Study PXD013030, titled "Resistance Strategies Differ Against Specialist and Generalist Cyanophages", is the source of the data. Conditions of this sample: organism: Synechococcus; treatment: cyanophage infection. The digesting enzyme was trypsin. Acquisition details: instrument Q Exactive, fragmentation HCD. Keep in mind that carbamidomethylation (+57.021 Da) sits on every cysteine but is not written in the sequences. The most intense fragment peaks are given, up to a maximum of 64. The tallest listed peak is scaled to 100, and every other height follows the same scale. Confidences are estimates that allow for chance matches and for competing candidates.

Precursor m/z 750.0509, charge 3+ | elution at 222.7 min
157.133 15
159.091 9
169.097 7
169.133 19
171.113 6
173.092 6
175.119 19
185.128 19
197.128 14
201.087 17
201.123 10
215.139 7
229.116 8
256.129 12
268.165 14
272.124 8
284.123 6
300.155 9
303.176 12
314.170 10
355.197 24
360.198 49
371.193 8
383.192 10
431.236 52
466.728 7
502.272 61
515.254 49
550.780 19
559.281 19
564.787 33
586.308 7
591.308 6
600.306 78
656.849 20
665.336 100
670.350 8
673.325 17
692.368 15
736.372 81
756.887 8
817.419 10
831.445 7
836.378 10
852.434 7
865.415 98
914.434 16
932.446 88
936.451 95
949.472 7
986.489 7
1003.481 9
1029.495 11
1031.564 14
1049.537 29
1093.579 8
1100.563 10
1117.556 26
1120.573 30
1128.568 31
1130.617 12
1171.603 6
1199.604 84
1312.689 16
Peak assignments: int AI-28 = 157.133, int PV-28 = 169.133, int VA = 171.113, int AE-28 = 173.092, y1 = 175.119, int AI = 185.128, int PV = 197.128, int AE = 201.087, int PVA = 268.165, int AEA = 272.124, y3 = 303.176, int IAE = 314.170, y4 = 360.198, int DPVA = 383.192, y5 = 431.236, b8^2+ = 466.728, y6 = 502.272, b9^2+ = 515.254, b10^2+ = 564.787, b11^2+ = 600.306, b12^2+ = 656.849, y7 = 665.336, b6 = 670.350, b13^2+ = 692.368, y8 = 736.372, b14^2+ = 756.887, b7 = 817.419, y9 = 865.415, b8-18 = 914.434, b8 = 932.446, y10 = 936.451, b9 = 1029.495, y11 = 1049.537, y12 = 1120.573, b10 = 1128.568, a11 = 1171.603, b11 = 1199.604, b12 = 1312.689
ID: GVIREDFDPVAIAEAYAAGGAR
How sure: 0.99
Modifications: none
Theoretical neutral mass: 2247.1284 Da
Precursor error: +1.1 ppm
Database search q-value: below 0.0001
Measured neutral mass: 2247.131 Da
Order taken from the database: G1-D6, G20-A21